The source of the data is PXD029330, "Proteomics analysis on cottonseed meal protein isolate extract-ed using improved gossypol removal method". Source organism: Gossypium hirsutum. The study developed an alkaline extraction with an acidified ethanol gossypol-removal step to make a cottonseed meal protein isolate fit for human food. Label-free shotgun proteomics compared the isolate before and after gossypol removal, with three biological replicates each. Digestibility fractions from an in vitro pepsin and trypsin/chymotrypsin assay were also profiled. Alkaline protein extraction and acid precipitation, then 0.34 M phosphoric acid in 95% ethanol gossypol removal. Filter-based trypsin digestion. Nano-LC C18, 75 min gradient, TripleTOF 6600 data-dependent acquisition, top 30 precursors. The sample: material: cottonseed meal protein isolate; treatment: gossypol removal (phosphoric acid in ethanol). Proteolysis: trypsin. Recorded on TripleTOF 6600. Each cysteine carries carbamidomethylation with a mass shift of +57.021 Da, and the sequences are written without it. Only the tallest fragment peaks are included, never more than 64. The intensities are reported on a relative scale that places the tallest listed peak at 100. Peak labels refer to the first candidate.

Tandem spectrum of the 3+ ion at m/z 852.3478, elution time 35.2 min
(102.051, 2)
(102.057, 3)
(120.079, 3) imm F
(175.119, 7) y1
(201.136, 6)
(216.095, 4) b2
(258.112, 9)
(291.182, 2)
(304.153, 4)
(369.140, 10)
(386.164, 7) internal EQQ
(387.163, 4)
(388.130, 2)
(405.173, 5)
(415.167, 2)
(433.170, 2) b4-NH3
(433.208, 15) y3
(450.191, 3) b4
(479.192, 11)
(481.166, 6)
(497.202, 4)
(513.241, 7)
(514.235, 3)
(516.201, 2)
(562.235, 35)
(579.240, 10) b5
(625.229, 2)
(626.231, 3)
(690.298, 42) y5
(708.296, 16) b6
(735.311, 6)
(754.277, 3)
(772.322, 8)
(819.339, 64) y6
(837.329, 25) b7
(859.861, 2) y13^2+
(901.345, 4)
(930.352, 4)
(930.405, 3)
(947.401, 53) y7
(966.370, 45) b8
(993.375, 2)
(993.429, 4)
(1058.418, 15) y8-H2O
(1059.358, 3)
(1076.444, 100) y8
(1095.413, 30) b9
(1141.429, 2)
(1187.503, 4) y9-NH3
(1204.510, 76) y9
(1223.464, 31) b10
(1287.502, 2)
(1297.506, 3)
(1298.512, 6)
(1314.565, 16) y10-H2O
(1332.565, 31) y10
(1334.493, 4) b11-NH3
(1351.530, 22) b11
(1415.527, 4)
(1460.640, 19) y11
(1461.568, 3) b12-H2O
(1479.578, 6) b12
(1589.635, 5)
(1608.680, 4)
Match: QSSFEEEEEQQQEQEQEEER (prob. 99%)
Modifications: none
Explained intensity: 78%
Cleavages seen: 15 of 19
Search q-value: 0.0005